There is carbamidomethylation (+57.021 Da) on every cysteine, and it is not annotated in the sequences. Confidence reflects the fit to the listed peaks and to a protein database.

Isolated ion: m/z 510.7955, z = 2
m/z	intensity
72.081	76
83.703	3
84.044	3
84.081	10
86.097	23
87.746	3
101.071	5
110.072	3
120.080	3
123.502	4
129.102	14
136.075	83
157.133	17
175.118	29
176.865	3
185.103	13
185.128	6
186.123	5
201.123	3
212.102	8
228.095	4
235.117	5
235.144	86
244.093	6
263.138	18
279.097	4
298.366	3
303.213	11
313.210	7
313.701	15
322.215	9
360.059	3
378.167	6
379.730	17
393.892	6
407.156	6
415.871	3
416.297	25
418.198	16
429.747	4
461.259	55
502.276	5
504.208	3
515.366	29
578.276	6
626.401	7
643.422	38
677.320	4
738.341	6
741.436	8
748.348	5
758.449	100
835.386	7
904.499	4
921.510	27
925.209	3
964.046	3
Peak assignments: 175.118 y(1) +R; 303.213 y(2) +K; 416.297 y(3) +L; 515.366 y(4) +V; 643.422 y(5) +Q; 322.215 y(5)++; 758.449 y(6) +D; 379.730 y(6)++; 921.510 y(7) +Y; 461.259 y(7)++; 263.138 b(2) +VY; 378.167 b(3) +D; 626.401 y(5)-NH3; 313.701 y(5)-NH3++; 235.144 a(2); 502.276 p-NH3++; 244.093 DQ internal; 279.097 YD internal; 407.156 YDQ internal; 72.081 immonium V; 84.044 immonium Q-NH3; 84.081 immonium K-NH3; 86.097 immonium L/I; 101.071 immonium Q; 136.075 immonium Y
Sequences that fit:
1) VYDQVLKR	99%
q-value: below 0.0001
Protein: 1-pyrroline-5-carboxylate dehydrogenase (rocA, A0ABM5M4L2)
Protein positions: 332-339
Protein's organism: Bacillus atrophaeus
Residues the ladder does not order: none

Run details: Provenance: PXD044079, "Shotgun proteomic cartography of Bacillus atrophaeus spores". Derived from Bacillus atrophaeus ATCC 9372. Sample conditions: strain: ATCC 9372; material: spores; extract: SDS-PAGE single band, trypsin digest. The digesting enzyme was trypsin. Note that the instrument was Q Exactive HF.